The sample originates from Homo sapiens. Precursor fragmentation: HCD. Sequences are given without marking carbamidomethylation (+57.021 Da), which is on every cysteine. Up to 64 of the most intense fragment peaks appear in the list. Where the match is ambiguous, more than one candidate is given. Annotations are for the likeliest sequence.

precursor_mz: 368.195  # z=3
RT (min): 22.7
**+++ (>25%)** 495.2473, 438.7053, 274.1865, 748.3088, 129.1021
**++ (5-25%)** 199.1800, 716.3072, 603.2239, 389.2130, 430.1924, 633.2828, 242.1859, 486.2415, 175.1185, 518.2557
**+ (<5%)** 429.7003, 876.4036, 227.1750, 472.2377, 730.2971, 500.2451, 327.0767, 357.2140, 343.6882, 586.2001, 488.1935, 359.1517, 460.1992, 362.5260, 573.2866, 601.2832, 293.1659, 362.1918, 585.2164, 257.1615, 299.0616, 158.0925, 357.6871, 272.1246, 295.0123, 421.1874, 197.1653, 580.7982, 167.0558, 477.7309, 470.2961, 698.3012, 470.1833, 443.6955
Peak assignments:
m/z 175.1185: y1
m/z 274.1865: y2
m/z 389.2130: y3
m/z 518.2557: y4
m/z 633.2828: y5
m/z 748.3088: y6
m/z 876.4036: y7
m/z 438.7053: y7++
m/z 495.2473: y8++
m/z 227.1750: b2
m/z 470.2961: b4
m/z 293.1659: b5++
m/z 357.6871: b6++
m/z 158.0925: y1-NH3
m/z 257.1615: y2-NH3
m/z 500.2451: y4-H2O
m/z 730.2971: y6-H2O
m/z 429.7003: y7-H2O++
m/z 430.1924: y7-NH3++
m/z 486.2415: y8-H2O++
m/z 199.1800: a2
m/z 362.1918: parent-H2O+++
m/z 242.1859: internal IK
m/z 357.2140: internal IKD
m/z 472.2377: internal IKDD
m/z 362.5260: parent-H2O+++ isotope
Best match: IIKDDEDVR
Certainty: confident
Mods: none; Chemical formula: C46H79N13O18; Cleavages seen: 8 of 8; Source protein: Cadherin-8 (CDH8, P55286); Precursor neutral mass: 1101.563 Da; Order taken from the database: none